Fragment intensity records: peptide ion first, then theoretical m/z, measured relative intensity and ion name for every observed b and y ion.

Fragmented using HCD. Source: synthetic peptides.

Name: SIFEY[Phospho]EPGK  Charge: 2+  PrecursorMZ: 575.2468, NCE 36
147.113 90 y1
201.123 230 b2
204.134 110 y2
301.187 999 y3
348.192 10 b3
430.230 60 y4
475.189 50 y7^2
673.259 330 y5
802.302 230 y6
949.370 420 y7

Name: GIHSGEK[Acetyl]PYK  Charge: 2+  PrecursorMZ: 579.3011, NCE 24
147.113 120 y1
308.172 260 b3
395.204 90 b4
407.229 120 y3
494.248 999 y8^2
577.334 70 y4
581.268 20 b6
751.373 120 b7
763.398 170 y6
850.430 430 y7
987.489 90 y8
1011.489 70 b9

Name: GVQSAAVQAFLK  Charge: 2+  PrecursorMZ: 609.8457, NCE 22
147.113 130 y1
157.097 250 b2
260.197 130 y2
285.156 440 b3
372.188 150 b4
407.265 120 y3
443.225 210 b5
478.302 170 y4
514.262 210 b6
531.801 899 y10^2
581.335 20 y11^2
606.361 350 y5
613.330 120 b7
705.429 420 y6
741.389 50 b8
776.466 999 y7
812.426 70 b9
847.504 340 y8
934.536 829 y9
959.495 60 b10
1062.594 140 y10
1072.579 60 b11

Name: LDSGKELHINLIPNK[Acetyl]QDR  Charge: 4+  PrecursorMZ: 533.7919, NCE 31
175.119 170 y1
229.118 90 b2
290.146 120 y2
400.206 400 y6^2
418.204 310 y3
440.730 150 b8^2
497.272 130 b9^2
554.293 999 b10^2
572.321 40 b15^3
588.310 270 y4
610.835 979 b11^2
667.377 200 b12^2
702.353 250 y5
743.393 50 b7
799.406 629 y6
993.536 60 b9
1333.747 70 b12

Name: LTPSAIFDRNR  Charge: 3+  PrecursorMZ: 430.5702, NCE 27
175.119 20 y1
215.139 110 b2
223.135 20 y3^2
354.183 10 y5^2
410.725 10 y6^2
445.263 40 y3
446.243 80 y7^2
489.759 310 y8^2
538.286 999 y9^2
588.810 60 y10^2

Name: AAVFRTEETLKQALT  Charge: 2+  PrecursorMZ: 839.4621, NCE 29
120.066 30 y1
143.081 50 b2
233.150 60 y2
242.150 80 b3
389.218 10 b4
432.245 100 y4
503.254 50 b9^2
545.319 90 b5
559.796 10 b10^2
560.340 140 y5
623.843 50 b11^2
645.357 30 y11^2
646.367 30 b6
673.424 20 y6
687.872 839 b12^2
723.391 999 b13^2
768.425 10 y13^2
774.472 20 y7
775.410 160 b7
779.933 420 b14^2
903.515 10 y8
904.452 260 b8
1005.500 300 b9
1118.584 959 b10
1133.605 20 y10
1246.679 509 b11
1374.738 50 b12

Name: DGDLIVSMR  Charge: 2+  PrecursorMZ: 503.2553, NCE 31
173.056 150 b2
175.119 80 y1
288.083 729 b3
306.159 30 y2
393.191 280 y3
401.167 180 b4
492.260 999 y4
514.251 30 b5
605.344 739 y5
718.428 220 y6
833.455 80 y7

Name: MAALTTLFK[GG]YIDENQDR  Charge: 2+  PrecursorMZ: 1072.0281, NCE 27
175.119 150 y1
274.122 340 b3
290.146 100 y2
387.206 170 b4
488.254 90 b5
532.247 150 y4
589.301 120 b6
661.290 250 y5
684.373 190 b11^2
702.385 150 b7
776.317 639 y6
828.405 110 y12^2
889.401 380 y7
935.471 200 y14^2
970.989 150 y15^2
1052.464 909 y8
1091.592 230 b9
1254.655 100 b10
1294.602 829 y9
1367.739 170 b11
1441.671 999 y10
1554.755 370 y11
1655.802 220 y12
1756.850 210 y13